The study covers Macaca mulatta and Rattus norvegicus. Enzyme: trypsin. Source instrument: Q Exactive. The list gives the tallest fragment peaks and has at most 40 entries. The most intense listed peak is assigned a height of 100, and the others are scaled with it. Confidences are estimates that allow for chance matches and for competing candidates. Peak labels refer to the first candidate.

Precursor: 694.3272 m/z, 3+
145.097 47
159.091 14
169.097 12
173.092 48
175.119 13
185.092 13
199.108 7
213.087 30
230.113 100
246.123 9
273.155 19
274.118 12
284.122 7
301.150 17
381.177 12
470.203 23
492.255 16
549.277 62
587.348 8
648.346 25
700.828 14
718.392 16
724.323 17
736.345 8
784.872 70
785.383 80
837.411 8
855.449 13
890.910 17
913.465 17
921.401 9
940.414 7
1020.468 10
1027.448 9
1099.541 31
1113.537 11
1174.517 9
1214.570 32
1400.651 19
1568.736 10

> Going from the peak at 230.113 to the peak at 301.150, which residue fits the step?
The residue matching the gap of 71.037 is alanine (A), residue mass 71.037.

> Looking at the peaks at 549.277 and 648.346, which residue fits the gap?
Taking the difference yields 99.069, in agreement with valine (V), residue mass 99.068.

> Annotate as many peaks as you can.
  175.119 y1
  492.255 y4
  549.277 y5
  648.346 y6
  913.465 y8
  1099.541 y9
  1214.570 y10
  1400.651 y11
  700.828 y11^2+
  736.345 y12^2+
  1568.736 y13
  784.872 y13^2+
  890.910 y15^2+
  173.092 b2
  230.113 b3
  301.150 b4
  145.097 a2
  273.155 a4
  169.097 int. AP
  185.092 int. PD-CO
  213.087 int. PD
  284.122 int. APD
  381.177 int. APDP
  470.203 int. DPAW
  159.091 W immonium

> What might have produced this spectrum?
1) TAGAPDPAWDWQHVGPGYR, probability 0.99

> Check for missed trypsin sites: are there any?
No, none.

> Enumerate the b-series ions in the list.
b2, b3 and b4.